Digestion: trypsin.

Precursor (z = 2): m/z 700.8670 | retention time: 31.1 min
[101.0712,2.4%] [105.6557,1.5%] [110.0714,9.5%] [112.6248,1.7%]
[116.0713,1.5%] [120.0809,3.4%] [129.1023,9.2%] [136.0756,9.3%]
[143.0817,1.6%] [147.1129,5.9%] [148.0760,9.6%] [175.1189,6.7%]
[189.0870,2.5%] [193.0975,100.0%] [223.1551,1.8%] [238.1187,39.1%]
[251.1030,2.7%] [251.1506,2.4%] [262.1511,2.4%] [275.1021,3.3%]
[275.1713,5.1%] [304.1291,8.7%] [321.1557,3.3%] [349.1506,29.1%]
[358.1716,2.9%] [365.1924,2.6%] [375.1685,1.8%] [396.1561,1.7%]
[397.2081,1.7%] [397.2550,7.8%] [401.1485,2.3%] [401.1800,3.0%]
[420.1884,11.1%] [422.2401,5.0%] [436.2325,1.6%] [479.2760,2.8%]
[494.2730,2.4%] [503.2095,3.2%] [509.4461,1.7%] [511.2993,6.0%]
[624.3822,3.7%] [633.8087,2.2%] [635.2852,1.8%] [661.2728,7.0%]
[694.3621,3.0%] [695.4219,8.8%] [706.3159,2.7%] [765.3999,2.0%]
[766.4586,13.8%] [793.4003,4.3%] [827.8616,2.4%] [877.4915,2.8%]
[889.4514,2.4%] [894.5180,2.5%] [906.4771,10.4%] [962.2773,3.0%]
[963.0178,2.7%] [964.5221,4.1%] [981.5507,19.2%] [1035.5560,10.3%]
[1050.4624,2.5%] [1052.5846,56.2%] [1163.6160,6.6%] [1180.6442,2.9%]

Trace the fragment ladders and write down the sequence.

The precursor m/z of 700.8670 at charge 2+ translates to a neutral mass of 1399.719 Da.

y series, C-terminal residue first, counted from water plus a proton (19.018):
y1 147.1129: +128.0951 = K
y3 397.2550: +250.1421 = a gap (could be H + L/I, in either order)
y4 511.2993: +114.0443 = N
y5 624.3822: +113.0829 = L/I
y6 695.4219: +71.0397 = A
y7 766.4586: +71.0367 = A
y8 894.5180: +128.0594 = Q
y9 981.5507: +87.0327 = S
y10 1052.5846: +71.0339 = A
y11 1180.6442: +128.0596 = Q
Difference between MH+ and the last y ion: 220.08 = Y with the terminal +57.02

b-ion ladder, read starting at the N-terminus, from a single proton (1.007):
b ion 349.1506: +348.1433 = a gap, not read here
b ion 420.1884: +71.0378 = A
b ion 635.2852: +215.0968 = a gap (could be N + T, or Q + S, in either order)
b ion 706.3159: +71.0307 = A

The steps fix (cam)-YQASQAALN<250.1421>K, where a mass stands for residues that they leave open. L = Leu or Ile.

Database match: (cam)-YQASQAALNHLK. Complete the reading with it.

250.1421 Da is HL, whose residues add up to 250.143.
Calculated mass 1399.721 Da; observed 1399.719 Da.

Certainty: fairly confident
Ions assigned: 101.0712 -> Imm-Q, 110.0714 -> Imm-H, 129.1023 -> y1-H2O, 136.0756 -> Imm-Y, 143.0817 -> int. AA, 147.1129 -> y1, 193.0975 -> a1, 223.1551 -> int. HL-CO, 251.1506 -> int. HL, 321.1557 -> a2, 349.1506 -> b2, 358.1716 -> int. ASQA, 365.1924 -> int. LNH, 397.2550 -> y3, 420.1884 -> b3, 436.2325 -> int. ALNH, 494.2730 -> y4-NH3, 511.2993 -> y4, 624.3822 -> y5, 635.2852 -> b5, 695.4219 -> y6, 706.3159 -> b6, 766.4586 -> y7, 877.4915 -> y8-NH3, 894.5180 -> y8, 964.5221 -> y9-NH3, 981.5507 -> y9, 1035.5560 -> y10-NH3, 1052.5846 -> y10, 1163.6160 -> y11-NH3, 1180.6442 -> y11